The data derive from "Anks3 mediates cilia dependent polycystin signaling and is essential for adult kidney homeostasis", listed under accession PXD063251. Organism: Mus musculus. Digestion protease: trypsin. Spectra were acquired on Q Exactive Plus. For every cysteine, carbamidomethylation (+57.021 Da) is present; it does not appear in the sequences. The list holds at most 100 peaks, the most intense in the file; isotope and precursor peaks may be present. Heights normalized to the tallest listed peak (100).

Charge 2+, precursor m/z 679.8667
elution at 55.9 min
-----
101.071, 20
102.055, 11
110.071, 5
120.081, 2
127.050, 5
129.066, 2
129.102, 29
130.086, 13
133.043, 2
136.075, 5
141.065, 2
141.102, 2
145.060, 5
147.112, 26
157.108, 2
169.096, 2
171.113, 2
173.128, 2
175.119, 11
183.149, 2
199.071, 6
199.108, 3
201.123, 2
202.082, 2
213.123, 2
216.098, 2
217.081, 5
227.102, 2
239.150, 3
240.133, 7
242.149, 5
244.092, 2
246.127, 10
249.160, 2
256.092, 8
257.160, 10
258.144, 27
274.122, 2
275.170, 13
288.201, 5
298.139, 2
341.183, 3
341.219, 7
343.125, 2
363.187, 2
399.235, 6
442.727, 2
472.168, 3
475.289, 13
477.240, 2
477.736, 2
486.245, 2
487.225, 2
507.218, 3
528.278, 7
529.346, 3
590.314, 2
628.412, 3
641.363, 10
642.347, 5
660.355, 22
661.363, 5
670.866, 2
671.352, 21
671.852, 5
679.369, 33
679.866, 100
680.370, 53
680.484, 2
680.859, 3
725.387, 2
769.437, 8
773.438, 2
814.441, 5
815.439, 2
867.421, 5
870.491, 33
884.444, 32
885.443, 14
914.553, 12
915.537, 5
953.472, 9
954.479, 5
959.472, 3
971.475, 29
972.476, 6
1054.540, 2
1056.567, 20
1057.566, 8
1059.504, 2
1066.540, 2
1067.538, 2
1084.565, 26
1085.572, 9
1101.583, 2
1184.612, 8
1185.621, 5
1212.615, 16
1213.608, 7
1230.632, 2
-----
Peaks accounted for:
| m/z | ion |
|---|---|
| 101.071 | imm. Q |
| 102.055 | imm. E |
| 129.102 | y1-H2O+ |
| 130.086 | y1-NH3+ |
| 147.112 | y1+ |
| 173.128 | SL-CO internal |
| 201.123 | SL internal |
| 216.098 | QD-CO internal |
| 242.149 | LQ internal |
| 244.092 | QD internal |
| 257.160 | y2-H2O+ |
| 258.144 | y2-NH3+ |
| 275.170 | y2+ |
| 399.235 | b3+ |
| 442.727 | b7++ |
| 475.289 | y4+ |
| 477.240 | b8-H2O++ |
| 486.245 | b8++ |
| 528.278 | b4+ |
| 590.314 | y5+ |
| 641.363 | b5+ |
| 670.866 | precursor-H2O++ |
| 671.352 | precursor-NH3++ |
| 671.852 | precursor-NH3++ isotope |
| 679.866 | precursor++ |
| 680.370 | precursor++ isotope |
| 814.441 | y7-NH3+ |
| 815.439 | y7-NH3+ isotope |
| 867.421 | b7-NH3+ |
| 884.444 | b7+ |
| 885.443 | b7+ isotope |
| 953.472 | b8-H2O+ |
| 954.479 | b8-H2O+ isotope |
| 971.475 | b8+ |
| 972.476 | b8+ isotope |
| 1056.567 | a9+ |
| 1057.566 | a9+ isotope |
| 1066.540 | b9-H2O+ |
| 1067.538 | b9-NH3+ |
| 1084.565 | b9+ |
| 1085.572 | b9+ isotope |
| 1184.612 | y10-H2O+ |
| 1185.621 | y10-H2O+ isotope |
| 1212.615 | b10+ |
| 1213.608 | b10+ isotope |
Possible identities: {"RIEELQDSLQK": 0.99}
Precursor mass error: -1.0 ppm; Intensity explained: 68%; Backbone bonds with an ion: 8 of 10; From protein: Protein Hook homolog 2 (Hook2, Q7TMK6); Position in protein: 576-586; Taxon: Mus musculus